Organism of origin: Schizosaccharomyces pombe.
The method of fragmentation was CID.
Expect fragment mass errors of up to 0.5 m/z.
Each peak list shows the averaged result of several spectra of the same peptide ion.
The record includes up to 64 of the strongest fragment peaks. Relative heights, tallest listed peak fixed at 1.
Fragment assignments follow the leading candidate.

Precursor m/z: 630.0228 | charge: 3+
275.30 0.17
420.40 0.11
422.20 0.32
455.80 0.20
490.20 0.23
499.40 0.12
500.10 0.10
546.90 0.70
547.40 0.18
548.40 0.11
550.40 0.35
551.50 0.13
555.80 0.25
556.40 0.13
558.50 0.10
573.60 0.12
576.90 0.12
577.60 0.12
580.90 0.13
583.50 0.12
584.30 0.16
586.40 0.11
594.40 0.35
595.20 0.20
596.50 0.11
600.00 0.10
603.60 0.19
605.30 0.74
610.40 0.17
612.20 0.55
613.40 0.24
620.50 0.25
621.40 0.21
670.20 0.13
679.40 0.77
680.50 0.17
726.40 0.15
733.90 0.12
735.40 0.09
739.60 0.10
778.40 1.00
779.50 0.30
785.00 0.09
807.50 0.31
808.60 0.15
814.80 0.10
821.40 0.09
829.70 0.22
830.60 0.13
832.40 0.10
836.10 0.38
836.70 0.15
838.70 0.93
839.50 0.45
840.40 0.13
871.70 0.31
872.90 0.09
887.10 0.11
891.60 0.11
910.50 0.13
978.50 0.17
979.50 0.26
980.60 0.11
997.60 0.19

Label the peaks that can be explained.
* 778.40 = y7
* 838.70 = y17++
* 679.40 = y6
* 605.30 = b13++
* 546.90 = b12-H2O++
* 836.10 = b17++
* 550.40 = y5
* 422.20 = y4
* 807.50 = b16++
* 871.70 = b18++
* 779.50 = y7 iso1
* 555.80 = b12++
* 455.80 = b10++
* 997.60 = b11
* 680.50 = y6 iso1
* 275.30 = y3
* 978.50 = y9
* 584.30 = b6
* 726.40 = b8
* 910.50 = b10
* 551.50 = y5 iso1
* 733.90 = b15++
* 499.40 = b11++
* 596.50 = b13-H2O++
* 420.40 = b9++
* 891.60 = y8

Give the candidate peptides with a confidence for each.
1. VIASNVAAIASLVEQFGAK - 99%

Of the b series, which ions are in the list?
b6, b8, b9, b10, b11, b12, b13, b15, b16, b17 and b18.

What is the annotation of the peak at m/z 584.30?
At m/z 584.30 the ion is b6, which denotes the first 6 residues (VIASNV), charge 1+.